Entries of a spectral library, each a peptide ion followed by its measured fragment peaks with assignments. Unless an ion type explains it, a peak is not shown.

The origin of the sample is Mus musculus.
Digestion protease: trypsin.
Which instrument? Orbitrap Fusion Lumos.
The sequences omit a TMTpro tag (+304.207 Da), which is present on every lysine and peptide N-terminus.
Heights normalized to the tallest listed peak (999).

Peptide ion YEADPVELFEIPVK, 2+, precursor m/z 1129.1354
120.080,57 [Imm-F] 305.214,121 [intact tag]
326.171,121 [int(PVE)] 390.203,80 [int(ELF)]
440.282,70 [a1+] 451.320,465 [y1+]
468.277,145 [b1+] 550.390,69 [y2+]
597.322,191 [b2+] 647.441,987 [y3+]
668.354,110 [b3+] 760.527,122 [y4+]
783.384,999 [b4+] 979.503,97 [b6+]
1108.545,162 [b7+] 1221.627,71 [b8+]
1497.748,123 [b10+] 1610.843,68 [b11+]
Estimated confidence: 99%

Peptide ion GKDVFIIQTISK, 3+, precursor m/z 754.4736
120.080,26 [Imm-F] 242.149,39 [int(IQ)]
305.214,180 [intact tag] 325.186,26 [int(IQT-H2O)]
343.197,28 [int(IQT)] 362.237,23 [b1+]
451.319,399 [y1+] 538.352,691 [y2+]
651.435,270 [y3+] 734.471,28 [y4-H2O+]
752.483,343 [y4+] 862.531,111 [b10++]
863.515,117 [y5-NH3+] 880.542,235 [y5+]
906.046,24 [b11++] 909.563,554 [b3+]
993.626,209 [y6+] 1008.632,323 [b4+]
1106.709,63 [y7+] 1127.706,222 [a5+]
1155.701,999 [b5+] 1240.790,220 [a6+]
1253.776,38 [y8+] 1268.786,868 [b6+]
1353.876,46 [a7+] 1381.869,461 [b7+]
1592.965,162 [b9-H2O+] 1610.972,64 [b9+]
Estimated confidence: 99%

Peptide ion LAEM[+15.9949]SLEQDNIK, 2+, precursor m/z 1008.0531
305.214,429 [intact tag] 390.302,279 [a1+]
418.297,689 [b1+] 451.318,999 [y1+]
489.333,206 [b2+] 564.400,208 [y2+]
618.374,391 [b3+] 678.442,377 [y3+]
788.446,190 [b5-CH4SO+] 793.470,176 [y4+]
904.506,155 [y5-NH3+] 921.528,111 [y5+]
965.522,92 [b6+] 1030.566,275 [b7-CH4SO+]
1050.570,190 [y6+] 1158.624,150 [b8-CH4SO+]
1163.659,134 [y7+] 1273.650,223 [b9-CH4SO+]
1387.699,136 [b10-CH4SO+]
Estimated confidence: 99%